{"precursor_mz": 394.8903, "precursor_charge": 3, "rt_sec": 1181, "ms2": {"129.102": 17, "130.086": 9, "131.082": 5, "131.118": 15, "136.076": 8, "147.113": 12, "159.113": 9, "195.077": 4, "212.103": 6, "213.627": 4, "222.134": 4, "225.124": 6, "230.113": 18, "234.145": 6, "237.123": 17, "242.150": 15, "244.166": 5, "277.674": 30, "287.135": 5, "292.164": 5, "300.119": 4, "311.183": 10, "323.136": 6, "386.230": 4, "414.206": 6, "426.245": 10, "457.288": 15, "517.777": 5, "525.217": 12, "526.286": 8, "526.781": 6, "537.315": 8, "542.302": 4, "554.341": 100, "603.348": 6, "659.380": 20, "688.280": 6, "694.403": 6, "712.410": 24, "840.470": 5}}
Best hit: IQTQGTPGRPK
Estimated confidence: 99%
Modifications: none; Elemental formula: C50H87N17O16; Monoisotopic mass: 1181.6517 Da; Mass error: -2.2 ppm; Share of listed intensity explained: 66%; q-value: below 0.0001; From protein: Uncharacterized protein LOC113493551 isoform X1 (LOC113493551, A0A7E5VGK8); Taxon: Trichoplusia ni; Precursor neutral mass: 1181.649 Da
Matched peaks:
- 554.341: y(5)+
- 277.674: y(5)++
- 712.410: y(7)+
- 230.113: internal-QT
- 129.102: y(1)-H2O+
- 242.150: b(2)+
- 457.288: y(4)+
- 147.113: y(1)+
- 311.183: internal-PGR
- 130.086: y(1)-NH3+
- 526.286: y(10)-H2O++
- 537.315: y(5)-NH3+
- 212.103: internal-QT-H2O
- 526.781: y(10)-NH3++
- 694.403: y(7)-H2O+
- 225.124: b(2)-NH3+
- 287.135: internal-TQG
- 840.470: y(8)+
- 244.166: y(2)+

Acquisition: The sample analysed here came from Trichoplusia ni. enzyme=trypsin. Spectra were acquired by HCD fragmentation; the instrument was Orbitrap Exploris 480.